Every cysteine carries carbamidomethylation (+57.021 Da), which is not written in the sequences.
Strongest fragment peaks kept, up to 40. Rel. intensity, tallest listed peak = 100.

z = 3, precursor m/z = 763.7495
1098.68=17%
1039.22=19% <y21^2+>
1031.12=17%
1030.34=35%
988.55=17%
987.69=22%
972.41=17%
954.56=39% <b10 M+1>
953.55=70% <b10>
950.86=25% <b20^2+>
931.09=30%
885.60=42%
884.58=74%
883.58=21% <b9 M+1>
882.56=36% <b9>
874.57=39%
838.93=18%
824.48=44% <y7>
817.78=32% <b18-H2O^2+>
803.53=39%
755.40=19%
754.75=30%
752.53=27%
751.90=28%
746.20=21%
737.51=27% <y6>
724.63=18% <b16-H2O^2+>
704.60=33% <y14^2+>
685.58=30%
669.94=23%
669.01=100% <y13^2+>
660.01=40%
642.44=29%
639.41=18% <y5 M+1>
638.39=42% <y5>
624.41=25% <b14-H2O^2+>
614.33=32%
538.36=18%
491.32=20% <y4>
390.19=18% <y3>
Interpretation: LVVGDITALAPGTGSLSVFTNEK, probability 0.90
Mods: none
Formula: C102H169N25O34
Mass error: +0.1 ppm
Matched intensity: 47%
Backbone bonds with an ion: 8 of 22
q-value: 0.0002

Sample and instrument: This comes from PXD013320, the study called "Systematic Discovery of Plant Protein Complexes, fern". Sample: Ceratopteris richardii. Conditions of this sample: run type: fraction series; material: frond extract; extract: native extract, size exclusion chromatography. Digestion enzyme: trypsin. Spectra were acquired on Orbitrap Fusion. Fragment m/z values are accurate only to about 0.5.